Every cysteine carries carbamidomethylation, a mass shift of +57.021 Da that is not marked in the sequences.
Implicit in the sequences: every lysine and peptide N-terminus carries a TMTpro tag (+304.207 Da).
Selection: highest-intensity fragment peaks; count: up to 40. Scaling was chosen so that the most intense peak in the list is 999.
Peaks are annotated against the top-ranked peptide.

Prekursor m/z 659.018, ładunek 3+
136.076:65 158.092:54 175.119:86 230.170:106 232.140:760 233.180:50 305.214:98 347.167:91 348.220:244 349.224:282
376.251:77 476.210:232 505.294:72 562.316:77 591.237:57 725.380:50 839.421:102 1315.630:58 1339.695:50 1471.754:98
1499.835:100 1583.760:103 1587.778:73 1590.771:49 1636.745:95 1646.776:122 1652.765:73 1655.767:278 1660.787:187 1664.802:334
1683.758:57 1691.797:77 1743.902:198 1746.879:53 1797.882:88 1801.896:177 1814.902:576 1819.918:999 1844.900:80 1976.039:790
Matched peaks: y1 = 175.119, y2 = 232.140, y3 = 347.167, y4 = 476.210, y5 = 591.237, b1 = 376.251, b2 = 505.294, b3 = 562.316, b4 = 725.380, b5 = 839.421, b8 = 1499.835, b10 = 1743.902, y1-NH3 = 158.092, imm(Y) = 136.076, tag ion = 305.214
Match: AEGYNLKDEDGR (confidence 99%)
Mods: only the fixed ones | Elemental formula: C72[13C]14H137N19[15N]4O29 | Calculated mass: 1974.0304 Da | Explained intensity: 29% | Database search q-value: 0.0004 | Taxon: Python bivittatus | Neutral mass: 1974.032 Da | Order not fixed by the main ion series: L6-K7

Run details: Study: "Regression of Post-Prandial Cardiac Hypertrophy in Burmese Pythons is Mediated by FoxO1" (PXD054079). Species: Python bivittatus. The sample: material: heart ventricle tissue; mixed: pooled feeding timepoints (TMT multiplex). For digestion, trypsin was used. Source instrument: Q Exactive HF-X. These are deconvoluted peaks, so an ion of higher charge, the precursor included, can appear at its 1+ m/z.